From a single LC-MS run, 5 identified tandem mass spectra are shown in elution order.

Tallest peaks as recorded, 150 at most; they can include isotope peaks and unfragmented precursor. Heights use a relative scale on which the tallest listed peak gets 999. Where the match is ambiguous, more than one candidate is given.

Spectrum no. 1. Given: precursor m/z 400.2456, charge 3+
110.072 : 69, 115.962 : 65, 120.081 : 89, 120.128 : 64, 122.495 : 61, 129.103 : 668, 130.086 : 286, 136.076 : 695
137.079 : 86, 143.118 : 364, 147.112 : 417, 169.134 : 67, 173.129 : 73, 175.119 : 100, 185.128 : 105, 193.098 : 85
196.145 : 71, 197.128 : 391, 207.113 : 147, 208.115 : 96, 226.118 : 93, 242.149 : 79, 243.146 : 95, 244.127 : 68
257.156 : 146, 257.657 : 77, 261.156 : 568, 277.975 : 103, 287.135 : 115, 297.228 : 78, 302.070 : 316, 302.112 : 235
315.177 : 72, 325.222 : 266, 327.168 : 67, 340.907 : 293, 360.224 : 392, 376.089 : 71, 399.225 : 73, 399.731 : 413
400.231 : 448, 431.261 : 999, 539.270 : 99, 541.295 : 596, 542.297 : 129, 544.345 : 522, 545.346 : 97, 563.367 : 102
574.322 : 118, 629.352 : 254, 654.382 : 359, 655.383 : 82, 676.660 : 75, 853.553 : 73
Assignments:
147.112 → y1+ +K
261.156 → y2+ +N
360.224 → y3+ +V
431.261 → y4+ +A
544.345 → y5+ +L
853.553 → y8+ +PVI
541.295 → b5+
654.382 → b6+ +I
129.103 → y1-H2O+
130.086 → y1-NH3+
243.146 → y2-H2O+
244.127 → y2-NH3+
327.168 → b3-H2O+
169.134 → int(PV-CO)
185.128 → int(LA)
197.128 → int(PV)
325.222 → int(KPV)
542.297 → b5+ 13C
545.346 → y5+ 13C
655.383 → b6+ 13C
Peptide candidates:
  SEKPVILAVNK at M+1 - 99%
PTMs: none
Explained intensity: 54%
Protein match: GTPase Der (der, A0A3S6QU54)
Species: Liquorilactobacillus hordei
Order not fixed by the main ion series: S1-K3, P4-V5

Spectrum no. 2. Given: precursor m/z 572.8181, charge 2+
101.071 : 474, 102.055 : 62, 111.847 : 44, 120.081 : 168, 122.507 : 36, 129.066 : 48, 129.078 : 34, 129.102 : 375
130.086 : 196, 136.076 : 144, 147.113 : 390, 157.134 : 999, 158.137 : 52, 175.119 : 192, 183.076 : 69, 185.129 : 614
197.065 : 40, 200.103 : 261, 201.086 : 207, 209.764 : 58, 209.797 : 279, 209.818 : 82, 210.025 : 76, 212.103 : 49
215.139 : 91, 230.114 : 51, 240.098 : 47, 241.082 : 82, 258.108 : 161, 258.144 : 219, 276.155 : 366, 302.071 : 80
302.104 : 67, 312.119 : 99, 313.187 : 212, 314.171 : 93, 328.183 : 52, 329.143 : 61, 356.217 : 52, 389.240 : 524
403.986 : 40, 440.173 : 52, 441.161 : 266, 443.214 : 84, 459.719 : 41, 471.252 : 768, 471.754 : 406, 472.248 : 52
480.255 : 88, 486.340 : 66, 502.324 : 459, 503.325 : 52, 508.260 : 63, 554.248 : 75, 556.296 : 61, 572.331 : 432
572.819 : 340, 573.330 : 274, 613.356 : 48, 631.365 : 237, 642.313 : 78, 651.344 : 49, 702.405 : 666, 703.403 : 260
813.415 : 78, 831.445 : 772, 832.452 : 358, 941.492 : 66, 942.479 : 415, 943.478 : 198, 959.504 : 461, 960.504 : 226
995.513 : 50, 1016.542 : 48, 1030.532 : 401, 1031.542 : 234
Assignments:
147.113 → y1+ +K
276.155 → y2+ +E
389.240 → y3+ +L
502.324 → y4+ +I
631.365 → y5+ +E
702.405 → y6+ +A
831.445 → y7+ +E
959.504 → y8+ +Q
480.255 → y8++
1030.532 → y9+ +A
185.129 → b2+ +LA
313.187 → b3+ +Q
642.313 → b6+ +EAE
129.102 → y1-H2O+
130.086 → y1-NH3+
258.144 → y2-H2O+
613.356 → y5-H2O+
941.492 → y8-H2O+
942.479 → y8-NH3+
471.252 → y8-H2O++
157.134 → a2+
183.076 → int(EA-H2O)
200.103 → int(AQ)
201.086 → int(EA)
230.114 → int(QE-CO)
240.098 → int(QE-H2O)
258.108 → int(QE)
314.171 → int(AEI)
329.143 → int(AQE)
356.217 → int(EIL)
443.214 → int(EAEI)
101.071 → immonium Q
102.055 → immonium E
158.137 → a2+ 13C
471.754 → y8-H2O++ 13C
503.325 → y4+ 13C
703.403 → y6+ 13C
832.452 → y7+ 13C
943.478 → y8-NH3+ 13C
960.504 → y8+ 13C
1031.542 → y9+ 13C
Peptide candidates:
  LAQEAEILEK at M+1 - 99%
PTMs: none
Explained intensity: 76%
Protein match: CRISPR-associated endonuclease Cas9 (cas9, A0A3S6QW27)
Species: Liquorilactobacillus hordei
Order not fixed by the main ion series: none

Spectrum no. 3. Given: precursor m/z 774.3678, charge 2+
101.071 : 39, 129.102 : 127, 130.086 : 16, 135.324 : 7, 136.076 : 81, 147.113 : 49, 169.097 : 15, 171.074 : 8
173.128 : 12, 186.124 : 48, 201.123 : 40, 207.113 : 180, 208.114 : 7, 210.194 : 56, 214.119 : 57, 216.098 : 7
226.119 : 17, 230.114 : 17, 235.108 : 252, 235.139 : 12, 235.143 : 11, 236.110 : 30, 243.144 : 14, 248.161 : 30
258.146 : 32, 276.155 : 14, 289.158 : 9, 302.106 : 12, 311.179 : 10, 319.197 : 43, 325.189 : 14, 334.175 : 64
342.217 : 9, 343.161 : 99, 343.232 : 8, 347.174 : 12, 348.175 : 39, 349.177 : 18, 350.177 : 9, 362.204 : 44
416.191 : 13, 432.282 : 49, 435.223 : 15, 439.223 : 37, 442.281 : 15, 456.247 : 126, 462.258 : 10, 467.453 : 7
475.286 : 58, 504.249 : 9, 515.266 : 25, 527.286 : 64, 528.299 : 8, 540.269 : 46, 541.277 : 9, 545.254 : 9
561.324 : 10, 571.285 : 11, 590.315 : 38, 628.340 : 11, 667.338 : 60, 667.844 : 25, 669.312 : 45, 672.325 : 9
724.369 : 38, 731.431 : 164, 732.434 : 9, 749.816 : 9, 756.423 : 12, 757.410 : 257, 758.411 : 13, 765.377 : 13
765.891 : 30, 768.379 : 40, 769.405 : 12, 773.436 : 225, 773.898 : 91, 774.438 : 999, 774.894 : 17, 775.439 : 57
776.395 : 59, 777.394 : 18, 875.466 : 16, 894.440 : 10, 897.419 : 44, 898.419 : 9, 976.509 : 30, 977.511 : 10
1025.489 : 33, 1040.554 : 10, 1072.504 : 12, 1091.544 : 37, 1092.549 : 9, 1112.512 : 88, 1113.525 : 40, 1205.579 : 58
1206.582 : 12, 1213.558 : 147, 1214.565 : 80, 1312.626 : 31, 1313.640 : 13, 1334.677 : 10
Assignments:
147.113 → y1+ +K
276.155 → y2+ +E
439.223 → y3+ +Y
540.269 → y4+ +T
669.312 → y5+ +E
768.379 → y6+ +V
897.419 → y7+ +E
1025.489 → y8+ +Q
1112.512 → y9+ +S
1213.558 → y10+ +T
1312.626 → y11+ +V
235.108 → b2+ +AY
334.175 → b3+ +V
435.223 → b4+ +T
129.102 → y1-H2O+
130.086 → y1-NH3+
258.146 → y2-H2O+
504.249 → b5-H2O+
207.113 → a2+
101.071 → immonium Q
136.076 → immonium Y
208.114 → a2+ 13C
236.110 → b2+ 13C
541.277 → y4+ 13C
898.419 → y7+ 13C
1113.525 → y9+ 13C
1214.565 → y10+ 13C
1313.640 → y11+ 13C
Peptide candidates:
  AYVTSQEVETYEK at M+1 - 99%
PTMs: none
Explained intensity: 31%
Protein match: PTS sorbose transporter subunit IIB (BSQ49_12470, A0A3S6QSG2)
Species: Liquorilactobacillus hordei
Order not fixed by the main ion series: A1-Y2

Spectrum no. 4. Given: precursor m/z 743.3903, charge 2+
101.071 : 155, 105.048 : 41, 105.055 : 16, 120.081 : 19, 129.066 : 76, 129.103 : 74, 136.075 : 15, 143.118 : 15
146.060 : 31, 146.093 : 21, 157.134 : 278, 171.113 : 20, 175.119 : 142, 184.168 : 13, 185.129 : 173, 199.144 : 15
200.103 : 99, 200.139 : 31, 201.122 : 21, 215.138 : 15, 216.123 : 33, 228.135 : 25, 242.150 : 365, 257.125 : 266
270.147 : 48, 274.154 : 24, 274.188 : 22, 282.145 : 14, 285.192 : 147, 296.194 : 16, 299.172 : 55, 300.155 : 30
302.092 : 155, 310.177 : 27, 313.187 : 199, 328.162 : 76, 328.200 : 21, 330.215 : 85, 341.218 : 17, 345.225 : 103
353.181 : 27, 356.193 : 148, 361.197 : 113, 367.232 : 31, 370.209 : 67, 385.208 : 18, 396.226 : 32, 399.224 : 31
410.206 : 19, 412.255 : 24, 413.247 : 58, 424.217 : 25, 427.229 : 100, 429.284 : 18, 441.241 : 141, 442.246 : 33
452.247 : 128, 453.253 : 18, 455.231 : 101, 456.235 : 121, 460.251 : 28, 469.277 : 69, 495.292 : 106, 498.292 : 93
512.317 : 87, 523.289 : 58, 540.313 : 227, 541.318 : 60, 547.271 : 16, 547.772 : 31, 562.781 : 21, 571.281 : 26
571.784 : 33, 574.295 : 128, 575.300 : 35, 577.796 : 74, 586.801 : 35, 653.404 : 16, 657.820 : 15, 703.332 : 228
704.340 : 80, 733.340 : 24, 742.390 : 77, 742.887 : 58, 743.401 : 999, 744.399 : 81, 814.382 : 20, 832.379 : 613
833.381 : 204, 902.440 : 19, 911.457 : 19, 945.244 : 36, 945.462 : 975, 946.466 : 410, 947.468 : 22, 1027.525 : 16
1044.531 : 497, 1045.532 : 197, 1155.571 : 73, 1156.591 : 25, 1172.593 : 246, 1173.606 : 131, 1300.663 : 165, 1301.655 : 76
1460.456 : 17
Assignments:
175.119 → y1+ +R
274.188 → y2+ +V
345.225 → y3+ +A
460.251 → y4+ +D
574.295 → y5+ +N
703.332 → y6+ +E
832.379 → y7+ +E
945.462 → y8+ +I
1044.531 → y9+ +V
1172.593 → y10+ +Q
586.801 → y10++
1300.663 → y12+ +GA
185.129 → b2+ +AL
242.150 → b3+ +G
313.187 → b4+ +A
441.241 → b5+ +Q
540.313 → b6+ +V
653.404 → b7+ +I
328.200 → y3-NH3+
1155.571 → y10-NH3+
577.796 → y10-H2O++
424.217 → b5-NH3+
523.289 → b6-NH3+
157.134 → a2+
285.192 → a4+
512.317 → a6+
742.887 → precursor++
129.066 → int(GA)
143.118 → int(LG-CO)
171.113 → int(LG)
200.103 → int(AQ)
200.139 → int(QV-CO)
228.135 → int(QV)
257.125 → int(GAQ)
299.172 → int(AQV)
341.218 → int(QVI)
356.193 → int(GAQV)
370.209 → int(LGAQ)
412.255 → int(AQVI)
101.071 → immonium Q
442.246 → b5+ 13C
541.318 → b6+ 13C
575.300 → y5+ 13C
704.340 → y6+ 13C
833.381 → y7+ 13C
946.466 → y8+ 13C
947.468 → y8+ 13C2
1045.532 → y9+ 13C
1173.606 → y10+ 13C
Peptide candidates:
  ALGAQVIEENDAVR at M+1 - 99%
PTMs: none
Explained intensity: 68%
Protein match: UDP-N-acetylglucosamine 1-carboxyvinyltransferase (murA, A0A3S6QMN6)
Species: Liquorilactobacillus hordei
Order not fixed by the main ion series: A1-L2

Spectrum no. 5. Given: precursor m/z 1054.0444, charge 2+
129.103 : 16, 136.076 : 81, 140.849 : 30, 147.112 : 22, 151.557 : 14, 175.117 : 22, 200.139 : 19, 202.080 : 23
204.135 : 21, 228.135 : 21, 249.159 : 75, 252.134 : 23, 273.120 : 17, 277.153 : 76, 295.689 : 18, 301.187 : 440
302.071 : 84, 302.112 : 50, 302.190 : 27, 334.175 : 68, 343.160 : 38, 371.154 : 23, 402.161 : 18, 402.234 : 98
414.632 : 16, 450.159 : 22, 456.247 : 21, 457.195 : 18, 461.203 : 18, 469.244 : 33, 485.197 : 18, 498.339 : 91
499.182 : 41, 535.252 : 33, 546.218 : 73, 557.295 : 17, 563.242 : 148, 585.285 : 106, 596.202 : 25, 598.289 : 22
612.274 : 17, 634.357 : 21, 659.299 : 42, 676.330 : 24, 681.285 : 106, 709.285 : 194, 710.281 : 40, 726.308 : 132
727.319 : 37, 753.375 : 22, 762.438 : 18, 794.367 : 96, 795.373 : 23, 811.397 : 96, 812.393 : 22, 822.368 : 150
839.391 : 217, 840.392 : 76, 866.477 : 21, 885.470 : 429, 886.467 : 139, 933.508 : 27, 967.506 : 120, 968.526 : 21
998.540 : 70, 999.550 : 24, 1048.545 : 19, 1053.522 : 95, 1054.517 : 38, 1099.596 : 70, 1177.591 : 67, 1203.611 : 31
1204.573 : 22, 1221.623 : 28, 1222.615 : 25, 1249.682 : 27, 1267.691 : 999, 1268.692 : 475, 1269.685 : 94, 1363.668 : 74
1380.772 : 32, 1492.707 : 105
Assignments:
147.112 → y1+ +K
204.135 → y2+ +G
301.187 → y3+ +P
402.234 → y4+ +T
885.470 → y9+
998.540 → y10+ +L
1099.596 → y11+ +T
1267.691 → y13+ +PA
634.357 → y13++
1380.772 → y14+ +L
277.153 → b2+ +IY
334.175 → b3+ +G
612.274 → b5+ +YD
726.308 → b6+ +N
839.391 → b7+ +L
1221.623 → b11+
129.103 → y1-H2O+
1249.682 → y13-H2O+
709.285 → b6-NH3+
822.368 → b7-NH3+
1203.611 → b11-H2O+
1204.573 → b11-NH3+
249.159 → a2+
811.397 → a7+
200.139 → int(NL-CO)
228.135 → int(NL)
343.160 → int(DNL)
371.154 → int(PSGE)
450.159 → int(GYDN)
499.182 → int(YGYD)
585.285 → int(PSGELT)
136.076 → immonium Y
302.190 → y3+ 13C
812.393 → a7+ 13C
840.392 → b7+ 13C
886.467 → y9+ 13C
999.550 → y10+ 13C
1268.692 → y13+ 13C
1269.685 → y13+ 13C2
Peptide candidates:
  IYGYDNLPATLPSGELTPGK at M+1 - 99%
PTMs: none
Explained intensity: 71%
Protein match: Phenylalanine--tRNA ligase beta subunit (pheT, A0A3Q8C9C8)
Species: Liquorilactobacillus hordei
Order not fixed by the main ion series: I1-Y2, Y4-D5, P8-A9, P12-L16

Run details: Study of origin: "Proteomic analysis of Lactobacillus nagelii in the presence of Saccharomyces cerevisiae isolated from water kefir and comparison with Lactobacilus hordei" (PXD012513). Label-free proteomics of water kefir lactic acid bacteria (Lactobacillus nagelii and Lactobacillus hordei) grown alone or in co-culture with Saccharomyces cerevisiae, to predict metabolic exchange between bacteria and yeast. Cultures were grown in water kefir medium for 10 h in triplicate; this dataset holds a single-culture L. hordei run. Cultures TCA-precipitated, acetone washed, urea lysis with glass-bead disruption, DTT reduction, chloroacetamide alkylation, trypsin digestion, C18 desalting; nanoLC C18 120 min gradient on Q Exactive HF, data-dependent HCD, label-free. Experimental condition: organism: Liquorilactobacillus hordei; strain: TMW 1.1822; material: whole culture cells; treatment: none (single culture); time: 10 hour; medium: water kefir medium. The peptides result from digestion with trypsin. How were the spectra acquired? On Q Exactive HF, using HCD.